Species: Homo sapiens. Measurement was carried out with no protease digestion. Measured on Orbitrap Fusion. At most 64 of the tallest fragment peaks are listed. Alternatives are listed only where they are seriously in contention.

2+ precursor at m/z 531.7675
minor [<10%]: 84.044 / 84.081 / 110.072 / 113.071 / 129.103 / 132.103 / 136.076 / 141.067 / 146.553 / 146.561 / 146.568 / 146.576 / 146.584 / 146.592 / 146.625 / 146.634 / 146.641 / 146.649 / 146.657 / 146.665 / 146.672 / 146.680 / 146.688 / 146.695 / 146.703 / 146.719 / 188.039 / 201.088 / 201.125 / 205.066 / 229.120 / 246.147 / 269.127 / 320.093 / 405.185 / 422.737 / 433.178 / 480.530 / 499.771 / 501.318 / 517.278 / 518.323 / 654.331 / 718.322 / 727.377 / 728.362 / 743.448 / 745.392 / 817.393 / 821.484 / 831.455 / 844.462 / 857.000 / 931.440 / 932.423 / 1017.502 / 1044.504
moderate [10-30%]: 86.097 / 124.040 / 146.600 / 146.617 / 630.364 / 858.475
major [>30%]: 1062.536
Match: GM(+15.99)DIERVNI
Reliability: 99%
Other contenders: n/a
Calculated monoisotopic mass: 1061.5175 Da | Error: +2.7 ppm | Order taken from the database: G1-M2
What each peak is:
84.04,imm. E-H2O
86.10,imm. L/I
132.10,y1
141.07,b2-CH4SO
205.07,b2
229.12,y2-NH3
246.15,y2
320.09,b3
405.19,a4
433.18,b4
499.77,parent-CH4SO 2+
501.32,y4
630.36,y5
718.32,b6
743.45,y6
817.39,b7
858.48,y7
931.44,b8
1062.54,parent